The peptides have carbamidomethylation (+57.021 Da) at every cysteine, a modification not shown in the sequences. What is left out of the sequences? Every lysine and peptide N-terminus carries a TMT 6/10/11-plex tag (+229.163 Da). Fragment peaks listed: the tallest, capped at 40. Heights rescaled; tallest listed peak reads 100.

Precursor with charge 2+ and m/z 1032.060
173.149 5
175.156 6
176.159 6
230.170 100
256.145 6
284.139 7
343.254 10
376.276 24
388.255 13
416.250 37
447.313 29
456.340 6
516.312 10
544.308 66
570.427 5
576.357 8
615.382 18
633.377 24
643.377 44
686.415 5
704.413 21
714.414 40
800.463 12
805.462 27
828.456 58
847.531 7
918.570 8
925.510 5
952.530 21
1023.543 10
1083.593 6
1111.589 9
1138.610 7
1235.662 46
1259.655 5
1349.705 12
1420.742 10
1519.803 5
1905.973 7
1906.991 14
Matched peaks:
376.276	y1 +K
447.313	y2 +A
576.357	y3 +E
633.377	y4 +G
704.413	y5 +A
805.462	y6 +T
952.530	y7 +F
1138.610	y8 +W
1235.662	y9 +P
1349.705	y10 +N
1420.742	y11 +A
1519.803	y12 +V
416.250	b1 +W
544.308	b2 +Q
643.377	b3 +V
714.414	b4 +A
828.456	b5 +N
925.510	b6 +P
1111.589	b7 +W
388.255	a1
516.312	a2
615.382	a3
686.415	a4
800.463	a5
1083.593	a7
1023.543	parent-NH3++
256.145	int. PW-CO
284.139	int. PW
230.170	whole tag
Peptide call: WQVANPWFTAGEAK
Match confidence: 0.99
Formula: C92[13C]8H145N21[15N]2O24 | Calculated monoisotopic mass: 2062.1042 Da | Share of listed intensity explained: 90% | Bonds covered: 13 of 13 | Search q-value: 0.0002 | Protein match: Glutathione synthetase (gshB, O32463) | Residues: 68-81 | Organism: Synechococcus elongatus | Observed mass: 2062.105 Da | Order taken from the database: none

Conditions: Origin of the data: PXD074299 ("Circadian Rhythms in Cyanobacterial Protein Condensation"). The sample was taken from Synechococcus elongatus PCC 7942 = FACHB-805. The study asks how the circadian clock controls glycogen metabolism in the cyanobacterium Synechococcus elongatus PCC 7942, focusing on rhythmic condensation of glycogen synthase GlgA. Cells collected at dawn and dusk were separated into insoluble pellet and soluble supernatant fractions, and their proteomes were compared by TMT-labelled quantitative proteomics. For digestion, trypsin was used. Spectra were recorded on Orbitrap Fusion Lumos using HCD fragmentation.